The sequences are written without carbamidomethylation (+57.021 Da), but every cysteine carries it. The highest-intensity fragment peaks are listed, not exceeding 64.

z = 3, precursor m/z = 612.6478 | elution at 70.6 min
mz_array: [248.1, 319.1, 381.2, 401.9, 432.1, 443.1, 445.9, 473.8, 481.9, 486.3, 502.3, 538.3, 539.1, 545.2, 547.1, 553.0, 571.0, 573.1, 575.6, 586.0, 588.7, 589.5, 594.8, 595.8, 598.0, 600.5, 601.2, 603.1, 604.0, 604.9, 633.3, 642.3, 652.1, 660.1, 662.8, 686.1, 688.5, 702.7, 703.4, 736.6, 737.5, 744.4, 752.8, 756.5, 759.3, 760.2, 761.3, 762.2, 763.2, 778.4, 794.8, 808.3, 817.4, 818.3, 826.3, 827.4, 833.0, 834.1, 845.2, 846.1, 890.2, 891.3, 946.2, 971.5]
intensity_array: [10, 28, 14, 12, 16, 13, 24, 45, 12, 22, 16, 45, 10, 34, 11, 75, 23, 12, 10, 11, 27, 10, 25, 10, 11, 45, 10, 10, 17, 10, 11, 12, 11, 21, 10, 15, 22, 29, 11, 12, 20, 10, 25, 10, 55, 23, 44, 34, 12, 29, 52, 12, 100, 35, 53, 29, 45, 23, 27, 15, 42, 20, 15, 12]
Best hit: AIEEGADFIETDILATK
Confidence: probable
Also possible: AIEEGADFIETDIIATK [unlikely]
Chemical formula: C81H130N18O30
Monoisotopic mass: 1834.9200 Da
Error: +0.8 ppm
Backbone bonds with an ion: 13 of 16
Measured neutral mass: 1834.922 Da
Annotation (first sequence): 248.1 y2 | 319.1 y3 | 432.1 y4 | 545.2 y5 | 660.1 y6 | 761.3 y7 | 381.2 y7++ | 890.2 y8 | 445.9 y8++ | 502.3 y9++ | 575.6 y10++ | 633.3 y11++ | 826.3 y15++ | 443.1 b4 | 571.0 b6 | 686.1 b7 | 833.0 b8 | 946.2 b9 | 473.8 b9++ | 538.3 b10++ | 588.7 b11++ | 702.7 b13++ | 759.3 b14++ | 794.8 b15++ | 845.2 b16++ | 834.1 b8 M+1 | 891.3 y8 M+1

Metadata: Proteolysis: trypsin. Fragmentation by CID. The fragment scans are low resolution (about ±0.5 m/z).